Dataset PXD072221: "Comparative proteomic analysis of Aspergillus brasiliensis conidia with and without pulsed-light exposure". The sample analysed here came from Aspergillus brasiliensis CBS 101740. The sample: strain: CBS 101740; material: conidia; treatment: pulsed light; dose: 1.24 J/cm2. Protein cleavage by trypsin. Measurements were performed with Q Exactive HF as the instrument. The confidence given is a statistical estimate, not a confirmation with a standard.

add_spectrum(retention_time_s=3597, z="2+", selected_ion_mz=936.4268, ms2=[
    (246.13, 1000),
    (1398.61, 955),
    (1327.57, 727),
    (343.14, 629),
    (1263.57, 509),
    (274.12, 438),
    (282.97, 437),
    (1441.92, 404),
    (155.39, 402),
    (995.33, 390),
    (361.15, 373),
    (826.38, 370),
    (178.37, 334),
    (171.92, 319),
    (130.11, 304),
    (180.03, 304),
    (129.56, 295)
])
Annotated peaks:
y6+: 826.38
y11+: 1327.57
y12+: 1398.61
b2+: 274.12
b3+: 361.15
b3-H2O+: 343.14
a2+: 246.13
Peptide: C[+57.0215]LSLAGDDLTFEQM[+15.9949]QK
Confidence: 90%
Error: -2.7 ppm
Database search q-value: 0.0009
Protein: NmrA-like domain-containing protein (ASPBRDRAFT_36380, A0A1L9UZN0)
Position in protein: 132-147
Species: Aspergillus brasiliensis